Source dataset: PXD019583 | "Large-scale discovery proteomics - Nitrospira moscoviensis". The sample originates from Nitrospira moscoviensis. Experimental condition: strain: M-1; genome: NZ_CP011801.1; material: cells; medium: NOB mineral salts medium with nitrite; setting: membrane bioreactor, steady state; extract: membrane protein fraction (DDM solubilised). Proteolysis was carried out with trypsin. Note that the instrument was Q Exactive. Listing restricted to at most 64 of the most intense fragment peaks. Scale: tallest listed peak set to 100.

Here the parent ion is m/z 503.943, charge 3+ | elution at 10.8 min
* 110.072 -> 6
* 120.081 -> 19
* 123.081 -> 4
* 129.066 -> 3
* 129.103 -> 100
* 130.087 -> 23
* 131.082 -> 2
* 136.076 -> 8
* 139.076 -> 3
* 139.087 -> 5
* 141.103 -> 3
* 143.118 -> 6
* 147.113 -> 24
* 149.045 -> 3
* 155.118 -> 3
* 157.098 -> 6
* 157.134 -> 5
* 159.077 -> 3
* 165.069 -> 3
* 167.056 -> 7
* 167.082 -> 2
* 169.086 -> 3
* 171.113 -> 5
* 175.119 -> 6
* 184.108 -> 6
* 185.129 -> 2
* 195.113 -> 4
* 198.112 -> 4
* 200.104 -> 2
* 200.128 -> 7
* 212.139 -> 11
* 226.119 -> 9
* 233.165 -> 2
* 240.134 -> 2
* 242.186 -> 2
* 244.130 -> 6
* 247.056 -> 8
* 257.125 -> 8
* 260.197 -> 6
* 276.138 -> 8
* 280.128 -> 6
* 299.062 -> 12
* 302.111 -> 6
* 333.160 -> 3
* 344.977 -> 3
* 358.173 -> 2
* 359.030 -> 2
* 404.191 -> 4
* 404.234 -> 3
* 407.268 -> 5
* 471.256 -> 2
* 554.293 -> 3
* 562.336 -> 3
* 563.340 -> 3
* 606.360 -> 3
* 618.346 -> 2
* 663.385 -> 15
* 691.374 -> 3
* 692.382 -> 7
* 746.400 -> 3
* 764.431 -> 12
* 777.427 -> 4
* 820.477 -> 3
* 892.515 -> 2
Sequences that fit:
  M[Oxidation]KGVADKTGAQFIK | near certain
PTMs: oxidation on M1
Molecular formula: C66H112N18O20S
Share of listed intensity explained: 55%
Bond coverage: 8 of 13
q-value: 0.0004
Protein match: Small ribosomal subunit protein bS6 (rpsF, A0A0K2G8Z5)
Position in protein: 26-39
Protein's organism: Nitrospira moscoviensis
Observed mass: 1508.807 Da
Residues whose order the peaks leave open: M1-K2, V4-K7, A10-Q11
Explained peaks:
147.113 → y1
260.197 → y2
407.268 → y3
606.360 → y5
663.385 → y6
764.431 → y7
276.138 → b2
333.160 → b3
167.082 → b3^2
129.103 → y1-H2O
130.087 → y1-NH3
242.186 → y2-H2O
212.139 → b2-CH4SO
554.293 → b6-CH4SO
257.125 → internal GAQ
358.173 → internal TGAQ
404.191 → internal GAQF
120.081 → Imm-F